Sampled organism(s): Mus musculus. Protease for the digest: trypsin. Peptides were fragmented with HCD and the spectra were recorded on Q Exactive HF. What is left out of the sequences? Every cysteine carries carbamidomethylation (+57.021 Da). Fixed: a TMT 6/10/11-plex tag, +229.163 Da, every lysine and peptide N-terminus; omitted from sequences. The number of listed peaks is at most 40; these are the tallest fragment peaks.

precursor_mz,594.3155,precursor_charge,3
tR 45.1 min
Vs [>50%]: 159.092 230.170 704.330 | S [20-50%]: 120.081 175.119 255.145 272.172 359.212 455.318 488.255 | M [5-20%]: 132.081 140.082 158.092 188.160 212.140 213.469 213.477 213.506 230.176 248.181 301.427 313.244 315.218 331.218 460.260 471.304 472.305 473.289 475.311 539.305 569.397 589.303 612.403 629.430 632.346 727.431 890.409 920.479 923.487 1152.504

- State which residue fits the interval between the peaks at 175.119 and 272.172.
  A residue mass of 97.053, that of proline (P), matches the observed gap of 97.053.

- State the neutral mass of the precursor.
  It comes to 1779.925 Da, via (m/z − 1.00728) × 3.

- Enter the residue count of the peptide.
  10 residues.

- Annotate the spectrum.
  230.17 -> cleaved tag, 704.33 -> b4+, 159.09 -> immonium W, 175.12 -> y1+, 272.17 -> y2+, 120.08 -> immonium F, 255.15 -> y2-NH3+, 359.21 -> b1+, 455.32 -> internal-KP, 488.26 -> b2+, 315.22 -> y3++, 1152.50 -> b7+, 331.22 -> a1+, 629.43 -> y3+, 589.30 -> b3+, 539.31 -> y6++, 158.09 -> y1-NH3+, 890.41 -> b5+, 612.40 -> y3-NH3+, 460.26 -> a2+, 473.29 -> internal-DK, 727.43 -> y4-NH3+

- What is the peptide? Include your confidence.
  - EETDWFDKPR - 0.99

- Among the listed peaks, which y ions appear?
  y1, y2, y3 and y6.

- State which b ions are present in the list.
  b1, b2, b3, b4, b5 and b7.

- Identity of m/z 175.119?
  m/z 175.119: y1+, the last residue (R), charge 1+.

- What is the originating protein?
  Protein bassoon (Bsn, O88737), residues 3588 to 3597 (other genes whose proteins hold it: 1).